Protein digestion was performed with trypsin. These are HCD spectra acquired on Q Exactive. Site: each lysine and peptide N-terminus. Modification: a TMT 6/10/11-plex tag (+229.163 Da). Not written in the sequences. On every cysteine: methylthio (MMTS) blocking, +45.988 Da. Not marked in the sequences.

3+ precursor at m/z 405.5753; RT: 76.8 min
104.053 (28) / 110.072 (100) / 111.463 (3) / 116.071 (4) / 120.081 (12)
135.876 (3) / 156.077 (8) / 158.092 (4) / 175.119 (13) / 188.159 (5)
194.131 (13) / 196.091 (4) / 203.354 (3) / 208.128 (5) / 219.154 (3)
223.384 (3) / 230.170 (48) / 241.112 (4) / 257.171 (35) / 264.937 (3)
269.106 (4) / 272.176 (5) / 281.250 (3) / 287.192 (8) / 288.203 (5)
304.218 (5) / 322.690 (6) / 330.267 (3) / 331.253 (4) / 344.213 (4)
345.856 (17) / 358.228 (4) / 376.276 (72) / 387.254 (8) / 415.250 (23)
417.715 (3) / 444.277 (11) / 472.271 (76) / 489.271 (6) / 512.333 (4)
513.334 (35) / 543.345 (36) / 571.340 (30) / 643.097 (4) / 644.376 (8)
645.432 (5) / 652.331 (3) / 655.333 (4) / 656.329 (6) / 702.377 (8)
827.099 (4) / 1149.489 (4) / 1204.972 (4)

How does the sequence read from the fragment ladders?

Given a precursor m/z of 405.5753 and a charge of 3+, the neutral mass equals 1213.704 Da.

y ions: C-terminus first, starting mass water plus a proton (19.018):
y1 376.276: +357.258 = K(+229.16)
y2 513.334: +137.058 = H
y3 644.376: +131.042 = M
The whole peptide (MH+) lies 570.34 above the last y ion, matching a gap (residues unknown)

b ions read from the N-terminal end; the starting point is a proton (1.007):
b1 287.192: +286.185 = G with the terminal +229.16
b2 415.250: +128.058 = Q
b3 472.271: +57.021 = G
b4 571.340: +99.069 = V
b5 702.377: +131.037 = M
Last b -> MH+ - H2O (whole peptide): 494.32 = perhaps H + K(+229.16) (order unknown)

With a calculated mass of 1213.701 Da, GQGVMHK is the matched peptide.

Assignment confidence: very high, 99%
Fragment ions: 104.053 -> imm M, 110.072 -> imm H, 230.170 -> whole tag, 241.112 -> int MH-CO, 257.171 -> y_2^2+, 269.106 -> int MH, 287.192 -> b_1, 322.690 -> y_3^2+, 376.276 -> y_1, 387.254 -> a_2, 415.250 -> b_2, 444.277 -> a_3, 472.271 -> b_3, 513.334 -> y_2, 543.345 -> a_4, 571.340 -> b_4, 644.376 -> y_3, 702.377 -> b_5